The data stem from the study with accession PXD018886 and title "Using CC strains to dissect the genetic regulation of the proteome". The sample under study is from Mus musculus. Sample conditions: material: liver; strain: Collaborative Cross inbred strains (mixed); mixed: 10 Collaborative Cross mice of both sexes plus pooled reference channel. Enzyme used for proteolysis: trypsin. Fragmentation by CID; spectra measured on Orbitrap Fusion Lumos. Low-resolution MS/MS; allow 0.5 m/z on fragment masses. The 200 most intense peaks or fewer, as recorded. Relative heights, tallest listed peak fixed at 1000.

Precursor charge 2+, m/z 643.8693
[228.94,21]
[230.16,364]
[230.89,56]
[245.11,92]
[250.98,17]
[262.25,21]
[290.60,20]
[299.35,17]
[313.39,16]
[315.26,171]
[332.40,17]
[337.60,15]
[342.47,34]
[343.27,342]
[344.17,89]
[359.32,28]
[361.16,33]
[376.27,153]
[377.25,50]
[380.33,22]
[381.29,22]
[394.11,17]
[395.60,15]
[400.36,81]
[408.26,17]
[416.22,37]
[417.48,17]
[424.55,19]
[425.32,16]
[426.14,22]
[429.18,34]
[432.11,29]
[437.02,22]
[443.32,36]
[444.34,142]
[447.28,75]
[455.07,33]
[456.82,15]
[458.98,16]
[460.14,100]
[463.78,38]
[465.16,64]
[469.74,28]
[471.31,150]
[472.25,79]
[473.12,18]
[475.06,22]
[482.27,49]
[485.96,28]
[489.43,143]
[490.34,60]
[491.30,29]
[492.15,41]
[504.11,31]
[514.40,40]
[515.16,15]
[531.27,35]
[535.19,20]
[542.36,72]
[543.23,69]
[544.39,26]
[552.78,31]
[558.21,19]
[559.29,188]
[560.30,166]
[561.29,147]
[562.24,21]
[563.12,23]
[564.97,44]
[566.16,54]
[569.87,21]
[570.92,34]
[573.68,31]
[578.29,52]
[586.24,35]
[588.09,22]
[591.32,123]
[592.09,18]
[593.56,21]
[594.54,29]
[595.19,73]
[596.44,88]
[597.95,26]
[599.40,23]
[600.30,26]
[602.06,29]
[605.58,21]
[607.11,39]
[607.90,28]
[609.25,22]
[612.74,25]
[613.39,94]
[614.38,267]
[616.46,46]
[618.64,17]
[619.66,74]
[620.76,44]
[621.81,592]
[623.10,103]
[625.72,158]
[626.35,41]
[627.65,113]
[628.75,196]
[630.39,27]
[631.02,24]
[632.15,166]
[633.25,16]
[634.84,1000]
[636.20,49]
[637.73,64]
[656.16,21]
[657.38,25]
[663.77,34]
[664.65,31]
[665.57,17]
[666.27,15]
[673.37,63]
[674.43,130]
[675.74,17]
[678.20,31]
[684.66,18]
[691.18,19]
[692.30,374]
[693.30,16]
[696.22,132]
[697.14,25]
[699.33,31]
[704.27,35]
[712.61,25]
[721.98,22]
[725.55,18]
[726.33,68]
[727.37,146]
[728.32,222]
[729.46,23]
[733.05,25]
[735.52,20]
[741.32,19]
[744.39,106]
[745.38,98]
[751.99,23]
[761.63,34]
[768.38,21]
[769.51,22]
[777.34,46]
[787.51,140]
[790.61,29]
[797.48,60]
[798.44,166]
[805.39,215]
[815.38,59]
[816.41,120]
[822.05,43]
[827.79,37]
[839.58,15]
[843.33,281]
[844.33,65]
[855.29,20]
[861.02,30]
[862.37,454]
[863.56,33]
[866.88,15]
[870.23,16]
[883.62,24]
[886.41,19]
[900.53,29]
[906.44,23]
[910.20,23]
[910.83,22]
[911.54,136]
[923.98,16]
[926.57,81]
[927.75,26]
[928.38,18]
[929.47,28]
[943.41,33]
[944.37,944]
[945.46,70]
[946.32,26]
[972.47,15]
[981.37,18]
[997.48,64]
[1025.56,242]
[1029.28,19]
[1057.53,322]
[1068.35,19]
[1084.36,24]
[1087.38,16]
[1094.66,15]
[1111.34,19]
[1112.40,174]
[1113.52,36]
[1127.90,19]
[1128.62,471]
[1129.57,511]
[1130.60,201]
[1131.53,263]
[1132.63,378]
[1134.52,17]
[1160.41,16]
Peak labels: y5 595.19; y6 696.22; y7 843.33; y8 944.37; b1 343.27; b2 444.34; b3 591.32; b4 692.30; b5 805.39; b6 862.37; b7 1025.56; b8 1112.40; y2-NH3 245.11; a1 315.26; a2 416.22; precursor-H2O++ 634.84; b4 M+1 693.30; y6 M+1 697.14; b6 M+1 863.56; y8 M+1 945.46; b8 M+1 1113.52
Leading candidate: [+229.1629]-LTFTIGYSR - very strong, 99%
Modified residues: a TMT 6/10/11-plex tag on the N-terminus | Matched intensity: 31% | Bonds covered: 8 of 8 | Observed mass: 1285.724 Da | Residues whose order the peaks leave open: none